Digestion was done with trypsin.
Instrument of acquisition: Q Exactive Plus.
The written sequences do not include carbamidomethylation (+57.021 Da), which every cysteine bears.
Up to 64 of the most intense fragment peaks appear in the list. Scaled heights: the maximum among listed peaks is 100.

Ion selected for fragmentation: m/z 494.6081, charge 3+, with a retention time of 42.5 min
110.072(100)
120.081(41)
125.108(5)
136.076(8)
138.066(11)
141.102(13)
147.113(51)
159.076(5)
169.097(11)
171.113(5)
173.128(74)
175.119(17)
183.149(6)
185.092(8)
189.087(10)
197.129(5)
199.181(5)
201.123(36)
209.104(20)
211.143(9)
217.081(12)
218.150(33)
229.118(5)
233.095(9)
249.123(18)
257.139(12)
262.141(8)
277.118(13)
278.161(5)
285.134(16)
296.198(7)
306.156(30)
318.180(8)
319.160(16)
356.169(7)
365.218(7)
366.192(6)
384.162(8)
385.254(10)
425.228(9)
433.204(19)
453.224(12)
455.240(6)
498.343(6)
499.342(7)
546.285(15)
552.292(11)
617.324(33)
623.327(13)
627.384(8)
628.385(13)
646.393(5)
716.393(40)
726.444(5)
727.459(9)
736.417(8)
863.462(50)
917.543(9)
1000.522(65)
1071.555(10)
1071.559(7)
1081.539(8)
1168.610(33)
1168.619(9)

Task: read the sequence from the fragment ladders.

Precursor (3+) at m/z 494.6081: neutral mass 1480.802 Da.

Beginning at water plus a proton (19.018), read the y ions from the C-terminus:
y1 147.113: +128.095 = K
y2 262.141: +115.028 = D
y3 319.160: +57.019 = G
y4 433.204: +114.044 = N
y5 546.285: +113.081 = L/I
y6 617.324: +71.039 = A
y7 716.393: +99.069 = V
y8 863.462: +147.069 = F
y9 1000.522: +137.060 = H
y10 1071.559: +71.037 = A
y11 1168.610: +97.051 = P
Intact peptide (MH+) less the final y ion: 313.20 = a gap of unknown composition

These steps get as far as <gap 313.20>PAHFVALNGDK, leaving the gaps open. Any L could be I.

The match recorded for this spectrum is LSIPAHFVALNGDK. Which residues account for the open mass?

313.20 Da is LSI, whose residues add up to 313.200.
Whole peptide: calculated 1480.804 Da, measured 1480.802.

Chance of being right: 99%
Assignments:
110.07	imm(H)
120.08	imm(F)
141.10	int(PA-CO)
147.11	y1
169.10	int(PA)
171.11	int(VA)
173.13	a2
183.15	int(IP-CO)
201.12	b2
209.10	int(AH)
211.14	int(IP)
257.14	int(HF-CO)
262.14	y2
285.13	int(HF)
296.20	b3-H2O
306.16	int(PAH)
318.18	int(FVA)
319.16	y3
356.17	int(AHF)
433.20	y4
453.22	int(PAHF)
455.24	int(AHFV)
546.29	y5
552.29	int(PAHFV)
617.32	y6
623.33	int(PAHFVA)
716.39	y7
863.46	y8
1000.52	y9
1071.56	y10
1168.61	y11